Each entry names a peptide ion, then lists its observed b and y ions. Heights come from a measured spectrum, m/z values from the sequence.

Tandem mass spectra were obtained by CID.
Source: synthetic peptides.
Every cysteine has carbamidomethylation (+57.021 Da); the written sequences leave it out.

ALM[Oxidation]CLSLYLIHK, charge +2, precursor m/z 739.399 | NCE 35
284.172	220	y2
332.164	51	b3
397.256	203	y3
492.194	102	b4
493.805	17	y8²⁺
510.340	339	y4
573.821	34	y9²⁺
605.279	220	b5
647.338	999	y10²⁺
666.346	51	b11²⁺
673.403	474	y5
692.311	85	b6
703.880	203	y11²⁺
786.487	254	y6
805.395	68	b7
873.519	847	y7
968.458	186	b8
986.603	237	y8
1081.542	220	b9
1146.634	406	y9
1194.626	186	b10
1293.669	102	y10
1331.685	237	b11

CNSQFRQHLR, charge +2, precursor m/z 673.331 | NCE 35
275.081	166	b2
288.203	139	y2
362.113	83	b3
425.262	278	y3
428.749	83	y6²⁺
490.171	55	b4
492.778	111	y7²⁺
529.733	555	b8²⁺
536.294	194	y8²⁺
553.320	472	y4
586.275	305	b9²⁺
593.315	111	y9²⁺
637.240	305	b5
709.422	55	y5
793.341	250	b6
921.400	250	b7
1058.458	278	b8
1171.542	999	b9

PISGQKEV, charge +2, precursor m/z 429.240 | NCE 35
211.144	270	b2
247.129	10	y2
298.176	60	b3
370.701	280	b7²⁺
375.224	30	y3
380.714	10	y7²⁺
483.256	60	b5
560.304	70	y5
611.351	110	b6
647.336	999	y6
740.394	50	b7
760.420	60	y7

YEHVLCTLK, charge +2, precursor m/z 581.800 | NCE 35
260.197	10	y2
261.141	20	y4²⁺
265.124	60	b4²⁺
293.113	30	b2
361.245	20	y3
430.172	160	b3
435.747	999	y7²⁺
500.268	60	y8²⁺
521.275	100	y4
529.241	120	b4
634.359	320	y5
642.325	60	b5
733.428	260	y6
802.355	20	b6
870.487	190	y7
903.403	20	b7
999.529	20	y8
1016.487	40	b8

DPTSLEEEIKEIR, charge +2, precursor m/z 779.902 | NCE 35
288.203	90	y2
417.246	60	y3
514.251	20	b5
545.341	60	y4
579.822	10	y9²⁺
623.338	70	y10²⁺
643.293	40	b6
658.425	60	y5
673.862	80	y11²⁺
722.388	999	y12²⁺
772.336	40	b7
787.467	40	y6
901.379	50	b8
916.510	100	y7
1014.463	50	b9
1045.552	140	y8
1158.636	50	y9
1245.668	50	y10
1271.600	70	b11
1346.716	10	y11
1384.684	20	b12

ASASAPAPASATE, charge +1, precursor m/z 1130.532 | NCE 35
407.177	10	y4
556.273	30	b7
575.267	779	y6
646.304	10	y7
653.325	30	b8
724.362	80	b9
743.357	999	y8
811.394	60	b10
814.394	310	y9
882.432	170	b11
901.426	120	y10
972.463	90	y11
983.479	160	b12
1059.495	10	y12

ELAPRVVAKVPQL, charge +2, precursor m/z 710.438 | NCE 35
243.134	20	b2
260.160	20	y2
357.213	430	y3
456.282	70	y4
532.335	20	b10²⁺
553.856	50	y10²⁺
567.325	40	b5
580.861	30	b11²⁺
584.377	30	y5
589.374	50	y11²⁺
644.890	190	b12²⁺
645.916	150	y12²⁺
655.414	40	y6
666.393	70	b6
765.462	30	b7
836.499	50	b8
853.551	10	y8
964.594	190	b9
1063.662	999	b10
1106.704	20	y10
1160.715	10	b11

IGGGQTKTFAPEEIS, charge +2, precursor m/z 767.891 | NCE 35
348.177	10	y3
413.214	20	b5
514.262	20	b6
529.785	30	b11²⁺
574.272	539	y5
594.306	30	b12²⁺
642.357	80	b7
645.309	220	y6
658.828	689	b13²⁺
711.349	20	y14²⁺
715.370	360	b14²⁺
743.405	40	b8
792.377	30	y7
890.473	190	b9
893.425	40	y8
961.510	999	b10
1021.520	30	y9
1058.563	10	b11
1122.568	30	y10
1187.605	50	b12
1316.648	60	b13

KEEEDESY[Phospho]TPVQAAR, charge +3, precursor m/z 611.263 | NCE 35
175.119	10	y1
223.130	10	y4²⁺
246.156	40	y2
317.193	140	y3
321.190	470	y6²⁺
371.714	220	y7²⁺
387.187	10	b3
424.169	10	b7²⁺
445.252	470	y4
493.229	40	y8²⁺
516.230	20	b4
536.745	320	y9²⁺
544.320	160	y5
545.684	190	b8²⁺
596.208	609	b9²⁺
601.266	30	y10²⁺
631.257	30	b5
641.373	999	y6
644.734	30	b10²⁺
658.780	20	y11²⁺
694.269	200	b11²⁺
742.421	180	y7
758.298	100	b12²⁺
760.300	120	b6
793.817	90	b13²⁺
829.335	50	b14²⁺
847.332	60	b7
852.343	10	y14²⁺
1072.482	20	y9
1090.361	210	b8
1191.409	230	b9